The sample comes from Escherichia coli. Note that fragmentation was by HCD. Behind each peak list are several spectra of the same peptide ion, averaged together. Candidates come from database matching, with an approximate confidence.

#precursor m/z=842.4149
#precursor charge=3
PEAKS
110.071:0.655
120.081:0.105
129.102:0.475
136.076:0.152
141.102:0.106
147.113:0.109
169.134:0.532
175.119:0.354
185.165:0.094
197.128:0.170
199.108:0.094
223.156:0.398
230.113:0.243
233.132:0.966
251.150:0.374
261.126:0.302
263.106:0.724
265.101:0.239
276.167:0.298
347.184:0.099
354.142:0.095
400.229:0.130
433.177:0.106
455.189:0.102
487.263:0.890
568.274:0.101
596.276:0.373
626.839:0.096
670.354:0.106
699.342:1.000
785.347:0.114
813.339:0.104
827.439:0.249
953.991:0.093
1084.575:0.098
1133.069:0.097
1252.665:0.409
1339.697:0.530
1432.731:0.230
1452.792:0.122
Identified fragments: {"imm H": 110.071, "y1+": 175.119, "b2-CH4SO+": 197.128, "internal HI-CO": 223.156, "a2+": 233.132, "internal HI": 251.150, "b2+": 261.126, "internal TDH": 354.142, "y4+": 400.229, "b4+": 433.177, "internal TTDH": 455.189, "y5+": 487.263, "y13++": 626.839, "y14++": 670.354, "y7+": 699.342, "y8+": 827.439, "y19++": 953.991, "y11+": 1084.575, "y23++": 1133.069, "y13+": 1252.665, "y14+": 1339.697, "y15+": 1452.792}
Leading candidate: M[Oxidation]LGDSVTTDHISPAGSIKPDSPAGR (confidence 0.99)
Mods: oxidation on M1
Molecular formula: C105H173N31O39S
Calculated monoisotopic mass: 2524.2228 Da
Matched intensity: 64%
Protein: Aconitate hydratase A (acnA, P25516)
Position in protein: 667-691
Organism: Escherichia coli
Residues the ladder does not order: M1-L2, G3-D4, S5-V6, T7-H10, P13-A14, G15-I17, P19-D20, P22-G24